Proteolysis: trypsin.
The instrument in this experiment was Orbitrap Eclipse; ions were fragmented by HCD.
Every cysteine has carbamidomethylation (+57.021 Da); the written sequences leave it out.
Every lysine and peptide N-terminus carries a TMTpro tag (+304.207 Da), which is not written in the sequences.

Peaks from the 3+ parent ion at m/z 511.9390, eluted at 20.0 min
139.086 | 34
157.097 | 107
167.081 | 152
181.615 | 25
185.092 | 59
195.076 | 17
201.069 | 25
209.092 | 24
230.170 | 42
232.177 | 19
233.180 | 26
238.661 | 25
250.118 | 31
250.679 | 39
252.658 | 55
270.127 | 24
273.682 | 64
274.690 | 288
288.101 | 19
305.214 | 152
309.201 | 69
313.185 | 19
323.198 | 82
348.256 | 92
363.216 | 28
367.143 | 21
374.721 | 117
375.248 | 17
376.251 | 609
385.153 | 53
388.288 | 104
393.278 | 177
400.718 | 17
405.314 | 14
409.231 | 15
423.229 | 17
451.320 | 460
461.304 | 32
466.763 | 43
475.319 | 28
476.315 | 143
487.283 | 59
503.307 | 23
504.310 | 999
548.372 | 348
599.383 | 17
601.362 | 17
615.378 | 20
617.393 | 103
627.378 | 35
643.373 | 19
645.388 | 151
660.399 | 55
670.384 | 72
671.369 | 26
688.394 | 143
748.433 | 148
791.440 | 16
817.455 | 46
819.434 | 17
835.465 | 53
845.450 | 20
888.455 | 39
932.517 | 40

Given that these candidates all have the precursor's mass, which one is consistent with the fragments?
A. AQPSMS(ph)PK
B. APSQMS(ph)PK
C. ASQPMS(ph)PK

Answer: A
How many b and y ions does each candidate match? 8 for A, 6 for B and 6 for C.

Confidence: confident
Marked peaks:
* 157.097 = int PS-CO
* 167.081 = int PS-H2O
* 185.092 = int PS
* 274.690 = y2++
* 305.214 = intact tag
* 309.201 = y3-H3PO4++
* 348.256 = a1+
* 374.721 = y4-H3PO4++
* 376.251 = b1+
* 451.320 = y1+
* 466.763 = y6-H3PO4++
* 476.315 = a2+
* 487.283 = b2-NH3+
* 504.310 = b2+
* 548.372 = y2+
* 601.362 = b3+
* 617.393 = y3-H3PO4+
* 660.399 = a4+
* 670.384 = b4-H2O+
* 671.369 = b4-NH3+
* 688.394 = b4+
* 748.433 = y4-H3PO4+
* 791.440 = a5+
* 819.434 = b5+
* 835.465 = y5-H3PO4+
* 888.455 = b6-H3PO4+
* 932.517 = y6-H3PO4+